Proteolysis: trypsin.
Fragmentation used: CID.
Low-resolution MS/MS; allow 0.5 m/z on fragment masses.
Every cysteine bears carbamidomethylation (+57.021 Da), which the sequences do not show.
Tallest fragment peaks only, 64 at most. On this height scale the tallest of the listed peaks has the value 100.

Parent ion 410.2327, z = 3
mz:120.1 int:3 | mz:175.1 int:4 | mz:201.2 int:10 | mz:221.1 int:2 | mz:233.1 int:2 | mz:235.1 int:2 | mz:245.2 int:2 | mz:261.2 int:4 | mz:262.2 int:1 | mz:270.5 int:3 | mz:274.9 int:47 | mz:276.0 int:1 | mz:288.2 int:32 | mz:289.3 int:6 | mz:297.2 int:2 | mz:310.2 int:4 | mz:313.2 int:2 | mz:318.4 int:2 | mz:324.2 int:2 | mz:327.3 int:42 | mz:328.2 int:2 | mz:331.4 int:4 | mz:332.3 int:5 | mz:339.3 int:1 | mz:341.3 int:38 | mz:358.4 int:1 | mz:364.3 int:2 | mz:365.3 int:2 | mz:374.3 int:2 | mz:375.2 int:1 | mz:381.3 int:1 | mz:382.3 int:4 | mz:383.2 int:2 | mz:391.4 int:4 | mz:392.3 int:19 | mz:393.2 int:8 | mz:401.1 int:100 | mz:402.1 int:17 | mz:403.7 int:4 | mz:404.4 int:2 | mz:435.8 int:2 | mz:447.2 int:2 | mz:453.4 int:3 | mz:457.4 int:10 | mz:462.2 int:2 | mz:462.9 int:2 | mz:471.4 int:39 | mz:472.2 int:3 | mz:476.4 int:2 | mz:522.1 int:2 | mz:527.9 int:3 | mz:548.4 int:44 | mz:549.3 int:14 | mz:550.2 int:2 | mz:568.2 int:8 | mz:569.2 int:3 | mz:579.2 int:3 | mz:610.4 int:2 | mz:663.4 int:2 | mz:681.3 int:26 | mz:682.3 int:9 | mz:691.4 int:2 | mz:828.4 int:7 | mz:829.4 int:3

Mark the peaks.
175.1: y1
288.2: y2
401.1: y3
201.2: y3++
548.4: y4
274.9: y4++
331.4: y5++
453.4: y7++
568.2: b5
681.3: b6
341.3: b6++
828.4: b7
471.4: b8++
527.9: b9++
120.1: immonium F
402.1: y3 13C
549.3: y4 13C
569.2: b5 13C
682.3: b6 13C
829.4: b7 13C

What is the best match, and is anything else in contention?
1. ADHPFLFLIR (confidence 99%)

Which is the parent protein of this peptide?
Serpin domain-containing protein (A0A8W8IJN7), residues 347 to 356; the same sequence is also encoded elsewhere (other genes: 9).

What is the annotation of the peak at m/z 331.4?
m/z 331.4 is y5++: the last 5 residues (LFLIR), charge 2+.